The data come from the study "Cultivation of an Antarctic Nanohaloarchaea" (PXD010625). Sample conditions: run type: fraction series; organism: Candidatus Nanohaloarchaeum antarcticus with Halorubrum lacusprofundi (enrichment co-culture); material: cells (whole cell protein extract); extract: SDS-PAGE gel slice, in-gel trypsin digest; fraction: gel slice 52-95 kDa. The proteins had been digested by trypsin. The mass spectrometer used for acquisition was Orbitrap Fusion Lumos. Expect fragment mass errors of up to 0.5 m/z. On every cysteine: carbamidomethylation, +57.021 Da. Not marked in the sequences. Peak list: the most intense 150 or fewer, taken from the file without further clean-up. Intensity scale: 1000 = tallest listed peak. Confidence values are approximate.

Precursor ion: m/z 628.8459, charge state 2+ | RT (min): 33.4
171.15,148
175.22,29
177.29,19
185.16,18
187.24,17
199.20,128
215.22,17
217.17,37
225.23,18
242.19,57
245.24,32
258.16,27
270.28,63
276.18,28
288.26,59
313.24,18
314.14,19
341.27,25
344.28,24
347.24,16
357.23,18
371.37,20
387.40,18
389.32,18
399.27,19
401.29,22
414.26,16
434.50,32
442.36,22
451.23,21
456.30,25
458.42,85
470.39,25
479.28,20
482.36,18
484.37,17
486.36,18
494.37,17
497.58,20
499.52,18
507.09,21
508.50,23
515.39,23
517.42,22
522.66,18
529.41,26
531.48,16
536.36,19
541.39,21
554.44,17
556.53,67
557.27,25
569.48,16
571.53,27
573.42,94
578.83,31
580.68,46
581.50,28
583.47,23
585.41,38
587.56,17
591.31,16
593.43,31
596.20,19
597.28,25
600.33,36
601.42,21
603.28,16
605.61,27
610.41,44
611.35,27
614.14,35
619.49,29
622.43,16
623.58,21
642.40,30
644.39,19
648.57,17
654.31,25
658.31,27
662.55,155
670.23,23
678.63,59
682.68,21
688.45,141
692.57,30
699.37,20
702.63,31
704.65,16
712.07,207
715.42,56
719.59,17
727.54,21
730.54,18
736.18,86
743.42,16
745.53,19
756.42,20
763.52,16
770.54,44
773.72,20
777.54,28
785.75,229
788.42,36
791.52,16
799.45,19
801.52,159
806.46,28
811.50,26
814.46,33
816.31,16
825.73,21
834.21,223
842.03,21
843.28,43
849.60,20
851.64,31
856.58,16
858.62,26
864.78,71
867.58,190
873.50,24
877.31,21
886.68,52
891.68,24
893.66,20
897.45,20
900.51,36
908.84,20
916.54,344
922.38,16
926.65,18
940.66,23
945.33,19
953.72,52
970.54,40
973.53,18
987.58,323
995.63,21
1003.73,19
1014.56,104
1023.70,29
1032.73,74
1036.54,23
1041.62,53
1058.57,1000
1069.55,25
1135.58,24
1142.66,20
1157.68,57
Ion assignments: 175.22 [y_1+], 288.26 [y_2+], 458.42 [y_4+], 573.42 [y_5+], 688.45 [y_6+], 801.52 [y_7+], 916.54 [y_8+], 987.58 [y_9+], 1058.57 [y_10+], 1157.68 [y_11+], 199.20 [b_2+], 341.27 [b_4+], 456.30 [b_5+], 970.54 [y_9-NH3+], 1041.62 [y_10-NH3+], 171.15 [a_2+], 242.19 [a_3+]
Sequence: VVAADLDDGLLR
ID confidence: 99%
Modified residues: none | Molecular formula: C54H93N15O19 | Monoisotopic mass: 1255.6772 Da | Explained intensity: 39% | Backbone bonds with an ion: 10 of 11 | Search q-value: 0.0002 | Precursor neutral mass: 1255.677 Da | Residues whose order the peaks leave open: G9-L10